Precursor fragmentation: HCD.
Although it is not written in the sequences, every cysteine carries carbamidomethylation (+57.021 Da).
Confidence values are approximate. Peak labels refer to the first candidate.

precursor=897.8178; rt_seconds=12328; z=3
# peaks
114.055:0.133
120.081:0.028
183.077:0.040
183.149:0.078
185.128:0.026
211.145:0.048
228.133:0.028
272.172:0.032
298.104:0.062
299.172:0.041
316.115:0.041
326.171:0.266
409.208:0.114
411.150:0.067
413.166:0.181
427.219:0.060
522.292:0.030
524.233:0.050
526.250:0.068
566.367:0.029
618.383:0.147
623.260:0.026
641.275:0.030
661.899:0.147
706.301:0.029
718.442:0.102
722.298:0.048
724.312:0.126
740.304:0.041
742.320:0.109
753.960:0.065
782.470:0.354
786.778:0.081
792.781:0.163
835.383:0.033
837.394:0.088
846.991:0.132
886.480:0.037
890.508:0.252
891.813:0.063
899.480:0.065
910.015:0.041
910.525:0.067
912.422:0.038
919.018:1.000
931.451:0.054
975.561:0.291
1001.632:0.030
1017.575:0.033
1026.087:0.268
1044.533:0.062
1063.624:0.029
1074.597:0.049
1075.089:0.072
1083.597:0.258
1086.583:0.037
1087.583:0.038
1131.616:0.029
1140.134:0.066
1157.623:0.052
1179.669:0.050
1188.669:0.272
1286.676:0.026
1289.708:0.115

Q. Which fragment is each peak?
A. y2 +PR = 272.172 | y12^2+ = 618.383 | y13^2+ +S = 661.899 | y14^2+ +L = 718.442 | y15^2+ +A = 753.960 | y16^2+ +G = 782.470 | y17^2+ +E = 846.991 | y18^2+ +S = 890.508 | y19^2+ +G = 919.018 | y20^2+ +L = 975.561 | y21^2+ +T = 1026.087 | y22^2+ +D = 1083.597 | y23^2+ +L = 1140.134 | y24^2+ +P = 1188.669 | y24^3+ = 792.781 | y26^2+ +SD = 1289.708 | b1 +[Acetyl]-A = 114.055 | b3 +SD = 316.115 | b4 +P = 413.166 | b5 +L = 526.250 | b6 +D = 641.275 | b7 +T = 742.320 | b9 +LG = 912.422 | y19-18^2+ = 910.015 | y21-17^2+ = 1017.575 | y22-18^2+ = 1074.597 | y22-17^2+ = 1075.089 | y23-17^2+ = 1131.616 | y24-18^2+ = 1179.669 | b2-18 = 183.077 | b3-18 = 298.104 | b6-18 = 623.260 | b7-18 = 724.312 | b8-18 = 837.394 | p-18^3+ = 891.813 | internal-PL-28 = 183.149 | internal-AL = 185.128 | internal-PL = 211.145 | internal-GVA = 228.133 | internal-DPL = 326.171 | internal-PLDT = 427.219

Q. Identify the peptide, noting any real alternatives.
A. [Acetyl]-ASDPLDTLGSEGALSPGGVASLLRLPR
Estimated confidence: 99%